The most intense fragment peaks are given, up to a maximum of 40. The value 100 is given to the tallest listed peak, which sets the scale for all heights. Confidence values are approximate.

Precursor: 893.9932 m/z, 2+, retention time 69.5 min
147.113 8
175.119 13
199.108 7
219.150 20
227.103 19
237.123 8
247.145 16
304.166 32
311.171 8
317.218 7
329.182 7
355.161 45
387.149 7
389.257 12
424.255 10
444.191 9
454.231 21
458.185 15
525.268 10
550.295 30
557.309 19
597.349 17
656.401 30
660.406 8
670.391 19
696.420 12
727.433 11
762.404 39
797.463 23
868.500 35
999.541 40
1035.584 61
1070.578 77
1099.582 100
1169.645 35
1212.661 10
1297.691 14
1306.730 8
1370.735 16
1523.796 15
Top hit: FVGLGTLPM(+15.99)QAPELAVK
Conf.: 99%
Formula: C82H135N19O23S
Cleavages seen: 9 of 16
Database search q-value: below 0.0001
Taxon: Bos taurus
Fragment assignments: 147.113 y1 | 317.218 y3 | 656.401 y6 | 727.433 y7 | 1099.582 y10 | 550.295 y10^2 | 1212.661 y11 | 1370.735 y13 | 247.145 b2 | 304.166 b3 | 1035.584 y10-64 | 1306.730 y13-64 | 762.404 y15-17^2 | 557.309 b6-18 | 670.391 b7-18 | 1523.796 b15-18 | 219.150 a2 | 199.108 int(PE-28) | 227.103 int(PE) | 329.182 int(GLGT) | 444.191 int(PM(+15.99)QA)
Probably co-isolated: YTPEQVAMATVTALHR, charge 2, m/z 894.46; its peaks: 175.119 y1 | 597.349 y5 | 696.420 y6 | 797.463 y7 | 868.500 y8 | 999.541 y9 | 1070.578 y10 | 1169.645 y11

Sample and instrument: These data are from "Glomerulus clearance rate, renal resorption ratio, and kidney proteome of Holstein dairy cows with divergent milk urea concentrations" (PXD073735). The sample under study is from Bos taurus. Conditions of this sample: strain: German Holstein; material: kidney cortex and medulla; medium: total mixed ration, 15% crude protein. Proteins were subjected to digestion with trypsin. The mass spectrometer used for acquisition was Q Exactive HF.